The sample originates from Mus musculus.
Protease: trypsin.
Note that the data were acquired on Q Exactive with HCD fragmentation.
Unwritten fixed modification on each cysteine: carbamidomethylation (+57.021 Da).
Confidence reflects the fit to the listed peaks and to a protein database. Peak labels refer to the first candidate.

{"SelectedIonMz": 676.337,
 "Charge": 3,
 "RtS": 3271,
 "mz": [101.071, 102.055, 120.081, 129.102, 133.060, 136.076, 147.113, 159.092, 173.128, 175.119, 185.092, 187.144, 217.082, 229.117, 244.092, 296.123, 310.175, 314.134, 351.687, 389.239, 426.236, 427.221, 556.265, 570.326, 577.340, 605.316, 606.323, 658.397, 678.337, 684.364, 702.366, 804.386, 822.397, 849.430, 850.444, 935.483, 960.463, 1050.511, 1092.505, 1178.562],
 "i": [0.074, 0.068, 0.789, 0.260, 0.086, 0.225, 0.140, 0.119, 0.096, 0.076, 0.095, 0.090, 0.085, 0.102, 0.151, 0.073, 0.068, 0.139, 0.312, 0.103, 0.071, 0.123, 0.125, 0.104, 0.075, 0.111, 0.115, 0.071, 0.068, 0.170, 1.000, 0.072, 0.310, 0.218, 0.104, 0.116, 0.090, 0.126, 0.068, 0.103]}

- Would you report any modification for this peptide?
  Modifications to report: none.

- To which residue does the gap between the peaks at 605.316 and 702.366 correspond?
  Delta = 97.050; match: proline (P) (residue mass 97.053).

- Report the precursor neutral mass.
  M = (m/z − 1.00728) × 3 = 2025.989 Da.

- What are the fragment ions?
  101.071 immonium Q, 102.055 immonium E, 120.081 immonium F, 129.102 y1-H2O, 136.076 immonium Y, 147.113 y1, 185.092 internal-PS, 217.082 internal-SE, 229.117 internal-LD, 244.092 internal-DQ, 296.123 internal-PSE-H2O, 314.134 internal-PSE, 351.687 y6^2, 389.239 y3, 426.236 b4-NH3, 427.221 internal-PSEL, 556.265 internal-PSELE, 605.316 y5, 606.323 b5, 702.366 y6, 804.386 b7-H2O, 822.397 b7, 849.430 y7, 935.483 b8, 960.463 y8-NH3, 1050.511 b9, 1178.562 b10

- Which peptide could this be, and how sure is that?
  KSINYSELDQFPSELEK
Confidence: 99%
Other possibilities: none

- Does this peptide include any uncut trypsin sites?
  The number of missed sites is 1: after K1.